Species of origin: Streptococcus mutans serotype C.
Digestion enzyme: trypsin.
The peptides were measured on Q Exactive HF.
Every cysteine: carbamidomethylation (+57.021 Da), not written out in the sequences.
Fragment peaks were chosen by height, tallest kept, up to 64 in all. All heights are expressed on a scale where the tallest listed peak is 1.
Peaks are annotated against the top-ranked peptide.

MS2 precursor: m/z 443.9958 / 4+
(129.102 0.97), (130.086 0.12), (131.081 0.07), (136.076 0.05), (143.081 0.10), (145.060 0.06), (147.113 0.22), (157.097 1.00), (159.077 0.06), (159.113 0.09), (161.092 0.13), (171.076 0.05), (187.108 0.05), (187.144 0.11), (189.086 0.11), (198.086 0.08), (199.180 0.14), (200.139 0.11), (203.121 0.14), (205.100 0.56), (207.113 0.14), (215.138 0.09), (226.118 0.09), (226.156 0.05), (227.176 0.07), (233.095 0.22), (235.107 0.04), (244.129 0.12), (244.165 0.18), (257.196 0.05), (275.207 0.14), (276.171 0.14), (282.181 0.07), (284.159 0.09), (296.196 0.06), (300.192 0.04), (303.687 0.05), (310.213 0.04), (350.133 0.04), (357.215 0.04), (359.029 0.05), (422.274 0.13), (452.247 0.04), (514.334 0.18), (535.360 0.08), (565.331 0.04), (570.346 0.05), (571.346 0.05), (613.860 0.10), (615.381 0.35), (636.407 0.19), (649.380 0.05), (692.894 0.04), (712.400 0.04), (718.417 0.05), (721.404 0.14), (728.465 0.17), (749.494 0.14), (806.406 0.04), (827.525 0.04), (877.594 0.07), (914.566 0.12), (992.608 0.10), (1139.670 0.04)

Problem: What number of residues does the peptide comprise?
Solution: It has 16 residues.

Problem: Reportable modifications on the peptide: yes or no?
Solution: No modifications to list.

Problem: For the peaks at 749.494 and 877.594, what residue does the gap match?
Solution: With a residue mass of 128.095, lysine (K) matches the gap of 128.100.

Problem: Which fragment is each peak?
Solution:
y1 147.113
y2 275.207
y3 422.274
y4 535.360
y5 636.407
y6 749.494
y7 877.594
y8 992.608
y9 1139.670
y9^2+ 570.346
y10^2+ 613.860
y11^2+ 649.380
y12^2+ 692.894
y13^2+ 721.404
b2 233.095
y1-18 129.102
y1-17 130.086
y2-18 257.196
y13-18^2+ 712.400
a2 205.100
int(VGS-18) 226.118
int(VGS) 244.129
int(SFD) 350.133
int(DKI) 357.215

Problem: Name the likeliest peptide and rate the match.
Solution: TMVGSASFDKITLFKK
Conf.: secure, 99%
Another precursor seems to contribute: STLLSVITAAKPK (3+, m/z 443.61): b2 189.086, y2 244.165, y5 514.334, y6 615.381, y7 728.465, y9 914.566